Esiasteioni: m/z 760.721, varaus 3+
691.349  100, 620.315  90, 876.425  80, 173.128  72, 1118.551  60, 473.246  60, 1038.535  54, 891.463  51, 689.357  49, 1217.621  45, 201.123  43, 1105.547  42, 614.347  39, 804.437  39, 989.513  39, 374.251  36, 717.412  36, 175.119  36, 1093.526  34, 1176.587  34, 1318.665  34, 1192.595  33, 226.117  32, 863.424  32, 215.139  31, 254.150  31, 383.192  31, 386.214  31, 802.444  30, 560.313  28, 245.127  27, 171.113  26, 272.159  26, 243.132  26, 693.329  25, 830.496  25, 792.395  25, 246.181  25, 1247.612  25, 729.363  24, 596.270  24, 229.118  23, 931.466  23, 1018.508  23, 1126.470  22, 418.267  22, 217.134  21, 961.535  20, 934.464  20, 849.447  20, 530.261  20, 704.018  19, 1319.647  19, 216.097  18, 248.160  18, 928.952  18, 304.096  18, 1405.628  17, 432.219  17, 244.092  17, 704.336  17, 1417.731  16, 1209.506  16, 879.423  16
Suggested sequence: VAPGVEFYVAAASSEIEADARK
Conf.: 0.99
Alternatives: -
Mods: none; Elemental formula: C101H158N26O34; Calculated mass: 2279.1434 Da; Bond coverage: 12 of 21; Species: Saccharomyces cerevisiae; Measured neutral mass: 2279.141 Da; Residues whose order the peaks leave open: V1-A2, P3-V5, E6-Y8, S14-E15, A18-D19, A20-K22
Peak annotations: 171.113 b2 | 226.117 internal APG | 254.150 internal PGV | 374.251 y3 | 383.192 internal PGVE | 530.261 internal PGVEF | 560.313 y5 | 689.357 y6 | 704.018 y20+++ | 802.444 y7 | 863.424 b8 | 928.952 y17++ | 1018.508 y9 | 1105.547 y10 | 1176.587 y11 | 1247.612 y12 | 1318.665 y13 | 1417.731 y14

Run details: Source organism: Saccharomyces cerevisiae. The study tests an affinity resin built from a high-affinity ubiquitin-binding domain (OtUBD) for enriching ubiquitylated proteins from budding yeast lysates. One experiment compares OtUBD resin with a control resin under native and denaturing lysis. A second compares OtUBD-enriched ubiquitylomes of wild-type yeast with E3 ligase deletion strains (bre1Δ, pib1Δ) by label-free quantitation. Sample details: material: whole cell lysate, affinity pulldown eluate; medium: YPD; time: mid-exponential phase. The proteins were cleaved with trypsin. The mass spectrometer used for acquisition was Q Exactive.